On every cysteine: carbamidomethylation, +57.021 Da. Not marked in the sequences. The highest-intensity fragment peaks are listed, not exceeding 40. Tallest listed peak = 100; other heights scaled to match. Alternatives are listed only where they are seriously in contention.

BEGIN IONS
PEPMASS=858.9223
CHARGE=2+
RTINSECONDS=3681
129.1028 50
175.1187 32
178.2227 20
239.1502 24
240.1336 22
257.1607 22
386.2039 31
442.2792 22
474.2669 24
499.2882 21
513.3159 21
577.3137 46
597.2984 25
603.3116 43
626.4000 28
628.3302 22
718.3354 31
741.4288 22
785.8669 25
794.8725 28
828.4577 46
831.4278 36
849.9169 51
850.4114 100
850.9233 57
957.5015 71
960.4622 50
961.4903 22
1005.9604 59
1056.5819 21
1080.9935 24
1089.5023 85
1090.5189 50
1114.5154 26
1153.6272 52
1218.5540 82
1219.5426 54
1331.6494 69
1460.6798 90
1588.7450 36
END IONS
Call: KQELEEELDEAVER
ID confidence: 0.99
Elemental formula: C71H117N19O30
Monoisotopic mass: 1715.8214 Da
Error: +5.0 ppm
Cleavages seen: 11 of 13
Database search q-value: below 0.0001
Source protein: Neuroendocrine convertase 2 (Pcsk2, P21661)
Residues: 615-628
Order not shown by the fragments: A11-E13
Annotation: 175.1187 is y1, 239.1502 is b2-H2O, 240.1336 is b2-NH3, 257.1607 is b2, 386.2039 is b3, 474.2669 is y4, 499.2882 is b4, 603.3116 is y5, 628.3302 is b5, 718.3354 is y6, 785.8669 is y13-H2O++, 794.8725 is y13++, 831.4278 is y7, 849.9169 is precursor-H2O++, 850.4114 is precursor-NH3++, 960.4622 is y8, 1089.5023 is y9, 1114.5154 is b9, 1218.5540 is y10, 1331.6494 is y11, 1460.6798 is y12, 1588.7450 is y13

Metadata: Sample species: Mus musculus. Recorded for this sample: strain: MIN6; material: small extracellular vesicles from beta cells. Proteolysis: trypsin. MS2 spectra: HCD, acquired on Orbitrap Fusion Lumos.